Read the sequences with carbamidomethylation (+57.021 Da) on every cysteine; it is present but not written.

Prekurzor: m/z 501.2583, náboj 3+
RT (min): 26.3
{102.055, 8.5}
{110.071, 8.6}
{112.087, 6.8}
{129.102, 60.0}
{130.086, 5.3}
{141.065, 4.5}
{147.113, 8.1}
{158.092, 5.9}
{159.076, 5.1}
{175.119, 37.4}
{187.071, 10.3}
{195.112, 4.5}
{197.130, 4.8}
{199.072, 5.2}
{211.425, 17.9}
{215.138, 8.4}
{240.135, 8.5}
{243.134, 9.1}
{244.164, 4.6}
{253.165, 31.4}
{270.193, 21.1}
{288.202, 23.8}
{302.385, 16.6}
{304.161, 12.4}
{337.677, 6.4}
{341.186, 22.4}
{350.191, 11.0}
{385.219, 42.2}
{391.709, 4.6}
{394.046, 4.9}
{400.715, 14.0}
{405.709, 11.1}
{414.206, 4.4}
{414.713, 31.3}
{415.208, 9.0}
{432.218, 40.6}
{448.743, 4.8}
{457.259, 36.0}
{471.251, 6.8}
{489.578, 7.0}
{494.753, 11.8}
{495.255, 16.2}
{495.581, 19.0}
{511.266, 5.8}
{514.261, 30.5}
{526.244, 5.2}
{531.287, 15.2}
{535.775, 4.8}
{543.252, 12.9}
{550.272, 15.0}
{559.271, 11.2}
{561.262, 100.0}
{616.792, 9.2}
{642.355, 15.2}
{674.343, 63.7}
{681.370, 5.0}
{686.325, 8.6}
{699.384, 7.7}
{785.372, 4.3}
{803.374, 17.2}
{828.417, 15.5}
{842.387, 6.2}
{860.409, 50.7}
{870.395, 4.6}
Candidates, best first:
#1 IRN(+0.98)EKGEIEQER: 99%
Modifications: deamidation on N3
Error: -0.1 ppm
Cleavages seen: 10 of 11
Neutral mass: 1500.753 Da
Order not fixed by the main ion series: I1-R2
Explained peaks: 102.055 is imm. E; 112.087 is imm. R-NH3; 158.092 is y1-NH3; 159.076 is int(GE-CO); 175.119 is y1; 187.071 is int(GE); 215.138 is int(EI-CO); 243.134 is int(EI); 253.165 is b2-NH3; 270.193 is b2; 304.161 is y2; 337.677 is y5++; 341.186 is b6-H2O++; 350.191 is b6++; 385.219 is b3; 405.709 is b7-H2O++; 414.206 is y3-H2O; 414.713 is b7++; 415.208 is b7++ iso1; 432.218 is y3; 471.251 is b8++; 494.753 is y8++; 495.255 is precursor-H2O+++; 495.581 is precursor-NH3+++; 514.261 is b4; 535.775 is b9++; 543.252 is y4-H2O; 550.272 is y9-H2O++; 559.271 is y9++; 561.262 is y4; 616.792 is y10++; 642.355 is b5; 674.343 is y5; 681.370 is b6-H2O; 686.325 is y11-NH3++; 699.384 is b6; 785.372 is y6-H2O; 828.417 is b7; 842.387 is y7-H2O; 860.409 is y7

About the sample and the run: Organisms in this study: Mus musculus and Rattus norvegicus. Recorded for this sample: material: brain membrane fraction; treatment: none (input membranes); method: Q Exactive HF-X, HCD top25. Peptides were produced with trypsin as the protease. Fragmentation method: HCD.